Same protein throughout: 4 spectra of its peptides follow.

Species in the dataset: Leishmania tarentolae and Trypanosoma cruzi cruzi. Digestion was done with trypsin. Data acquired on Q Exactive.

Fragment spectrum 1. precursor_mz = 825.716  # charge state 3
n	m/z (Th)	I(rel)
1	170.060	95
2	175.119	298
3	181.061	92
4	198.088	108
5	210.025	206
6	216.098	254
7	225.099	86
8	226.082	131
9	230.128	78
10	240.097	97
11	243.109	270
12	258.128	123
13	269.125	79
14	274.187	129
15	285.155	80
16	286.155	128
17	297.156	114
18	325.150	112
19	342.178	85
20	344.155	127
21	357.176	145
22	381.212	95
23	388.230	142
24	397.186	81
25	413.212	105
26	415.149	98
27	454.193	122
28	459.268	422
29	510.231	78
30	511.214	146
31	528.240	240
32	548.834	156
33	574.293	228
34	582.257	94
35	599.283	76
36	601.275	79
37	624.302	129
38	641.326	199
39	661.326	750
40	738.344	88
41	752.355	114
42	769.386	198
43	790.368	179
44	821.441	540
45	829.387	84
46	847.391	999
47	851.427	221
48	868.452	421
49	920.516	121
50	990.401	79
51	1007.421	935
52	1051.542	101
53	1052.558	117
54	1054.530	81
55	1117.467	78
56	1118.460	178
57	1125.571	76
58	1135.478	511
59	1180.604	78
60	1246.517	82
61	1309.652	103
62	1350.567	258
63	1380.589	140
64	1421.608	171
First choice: LGNQDIQVWASQQC(cam)GESDANVR (0.99)
What each peak is: y1 175.119, int SQ-H2O 198.088, int SQ 216.098, int NQ 243.109, y2 274.187, b3 285.155, int VW 286.155, int SQQ 344.155, int QDI 357.176, y3 388.230, b4 413.212, y4 459.268, b5-H2O 510.231, b5-NH3 511.214, b5 528.240, y5 574.293, b6-NH3 624.302, b6 641.326, y6 661.326, b7-NH3 752.355, b7 769.386, y7 790.368, y8-H2O 829.387, y8 847.391, b8-NH3 851.427, b8 868.452, y9-NH3 990.401, y9 1007.421, b9 1054.530, y10-H2O 1117.467, y10-NH3 1118.460, b10 1125.571, y10 1135.478, y11-NH3 1246.517, y12 1350.567, y13 1421.608

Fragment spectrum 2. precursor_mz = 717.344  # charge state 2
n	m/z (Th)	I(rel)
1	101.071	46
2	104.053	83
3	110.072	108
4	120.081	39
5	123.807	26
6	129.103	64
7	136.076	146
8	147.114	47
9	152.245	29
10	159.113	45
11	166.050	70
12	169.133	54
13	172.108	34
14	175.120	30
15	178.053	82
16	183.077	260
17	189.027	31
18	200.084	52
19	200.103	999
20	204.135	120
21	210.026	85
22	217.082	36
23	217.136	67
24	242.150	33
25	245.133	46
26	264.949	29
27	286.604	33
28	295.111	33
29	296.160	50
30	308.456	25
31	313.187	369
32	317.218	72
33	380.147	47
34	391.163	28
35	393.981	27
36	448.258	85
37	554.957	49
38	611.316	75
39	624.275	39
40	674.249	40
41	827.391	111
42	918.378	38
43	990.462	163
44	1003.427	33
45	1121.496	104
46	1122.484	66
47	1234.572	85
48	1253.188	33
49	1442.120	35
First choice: AQLMYTDYMLGK (0.99)
What each peak is: Q immonium 101.071, M immonium 104.053, y1-H2O 129.103, Y immonium 136.076, y1 147.114, a2 172.108, b2-NH3 183.077, b2 200.103, y2 204.135, int TD 217.082, int LM-CO 217.136, int QL 242.150, int LM 245.133, int MY 295.111, b3-NH3 296.160, b3 313.187, y3 317.218, int YTD 380.147, y4 448.258, y5 611.316, y7 827.391, y8 990.462, y9 1121.496, y10 1234.572

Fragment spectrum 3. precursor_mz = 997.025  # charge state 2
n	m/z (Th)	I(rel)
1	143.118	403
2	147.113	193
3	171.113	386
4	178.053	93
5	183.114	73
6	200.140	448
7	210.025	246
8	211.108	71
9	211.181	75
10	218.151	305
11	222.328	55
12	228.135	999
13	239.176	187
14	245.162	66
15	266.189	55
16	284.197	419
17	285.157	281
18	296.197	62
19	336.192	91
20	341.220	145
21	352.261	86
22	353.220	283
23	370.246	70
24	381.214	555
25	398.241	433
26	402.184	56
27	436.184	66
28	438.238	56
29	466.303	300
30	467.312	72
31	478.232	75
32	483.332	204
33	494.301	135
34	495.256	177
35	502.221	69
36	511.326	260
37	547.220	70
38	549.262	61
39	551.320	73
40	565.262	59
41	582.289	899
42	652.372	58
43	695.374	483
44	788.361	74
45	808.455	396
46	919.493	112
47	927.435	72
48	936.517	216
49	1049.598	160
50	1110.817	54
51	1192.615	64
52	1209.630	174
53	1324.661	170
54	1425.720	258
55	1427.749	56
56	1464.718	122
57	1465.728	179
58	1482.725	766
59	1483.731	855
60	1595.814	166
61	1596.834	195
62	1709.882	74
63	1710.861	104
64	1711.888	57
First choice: GLLNLGTDC(cam)LQLLSNYAK (0.99)
What each peak is: a2 143.118, y1 147.113, b2 171.113, y2-H2O 200.140, y2 218.151, int LN 228.135, b3-H2O 266.189, b3 284.197, int NLG 285.157, int LLN 341.220, a4 370.246, y3 381.214, b4 398.241, int C(cam)LQ 402.184, int SNYA 436.184, y4-NH3 478.232, a5 483.332, b5-NH3 494.301, y4 495.256, b5 511.326, b6-NH3 551.320, y5-NH3 565.262, y5 582.289, b7-NH3 652.372, y6 695.374, y7 808.455, y8-NH3 919.493, b9-NH3 927.435, y8 936.517, y9 1049.598, y10-NH3 1192.615, y10 1209.630, y11 1324.661, y12 1425.720, y13-H2O 1464.718, y13-H2O M+1 1465.728, y13 1482.725, y13 M+1 1483.731, y14 1595.814

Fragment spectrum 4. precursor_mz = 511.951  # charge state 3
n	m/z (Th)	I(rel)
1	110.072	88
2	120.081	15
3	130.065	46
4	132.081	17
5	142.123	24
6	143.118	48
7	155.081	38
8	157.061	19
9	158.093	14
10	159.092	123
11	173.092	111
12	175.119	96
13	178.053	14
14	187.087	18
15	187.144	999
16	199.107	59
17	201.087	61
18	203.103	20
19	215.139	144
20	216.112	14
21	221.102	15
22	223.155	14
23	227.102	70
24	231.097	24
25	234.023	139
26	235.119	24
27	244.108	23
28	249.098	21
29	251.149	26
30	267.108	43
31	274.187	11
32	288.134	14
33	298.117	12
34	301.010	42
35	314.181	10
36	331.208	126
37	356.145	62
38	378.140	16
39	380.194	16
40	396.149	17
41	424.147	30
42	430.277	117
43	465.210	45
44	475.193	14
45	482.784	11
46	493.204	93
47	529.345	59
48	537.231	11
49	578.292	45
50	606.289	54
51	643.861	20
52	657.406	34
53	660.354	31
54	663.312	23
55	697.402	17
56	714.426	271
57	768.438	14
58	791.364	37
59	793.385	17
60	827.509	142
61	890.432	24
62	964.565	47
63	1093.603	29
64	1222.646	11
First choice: TLPEEHLGQVVGVR (0.99)
What each peak is: H immonium 110.072, y1-NH3 158.093, y1 175.119, a2 187.144, int PE-CO 199.107, b2 215.139, int HL-CO 223.155, int PE 227.102, int EH-H2O 249.098, int HL 251.149, int EH 267.108, y2 274.187, y3-NH3 314.181, y3 331.208, int PEE 356.145, int EEH-H2O 378.140, int EHL 380.194, int EEH 396.149, y4 430.277, y9++ 482.784, int PEEH 493.204, y5 529.345, int PEEHL 606.289, y6 657.406, y12++ 660.354, int PEEHLG 663.312, y7-NH3 697.402, y7 714.426, y8 827.509, y9 964.565, y10 1093.603, y11 1222.646

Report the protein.
Uncharacterized protein (LtaPh_1612200, A0A640KCQ4, Leishmania tarentolae).